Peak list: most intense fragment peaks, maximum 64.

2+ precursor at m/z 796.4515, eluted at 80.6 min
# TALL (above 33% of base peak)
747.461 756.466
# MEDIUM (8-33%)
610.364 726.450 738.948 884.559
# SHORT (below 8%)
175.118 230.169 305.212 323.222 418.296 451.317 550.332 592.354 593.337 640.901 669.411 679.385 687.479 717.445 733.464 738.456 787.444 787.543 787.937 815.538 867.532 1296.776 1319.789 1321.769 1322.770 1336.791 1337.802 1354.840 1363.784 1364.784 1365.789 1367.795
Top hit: [TMTpro]-LLRQS[Phospho]PPLAGR (prob. 99%)
Mods: a TMTpro tag on the N-terminus and phosphorylation on S5; Bonds covered: 5 of 10; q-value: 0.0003; Observed mass: 1590.888 Da
Ions assigned: y1 = 175.118, y6 = 610.364, b1 = 418.296, b3 = 687.479, b4 = 815.538, y6-NH3 = 593.337, y7-H3PO4 = 679.385, b5-H3PO4 = 884.559, a4 = 787.543, precursor-H3PO4²⁺ = 747.461, precursor-H2O²⁺ = 787.444, precursor-NH3²⁺ = 787.937, whole tag = 305.212

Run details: Conditions of this sample: fraction: 6. Digested with trypsin. Precursor fragmentation: HCD.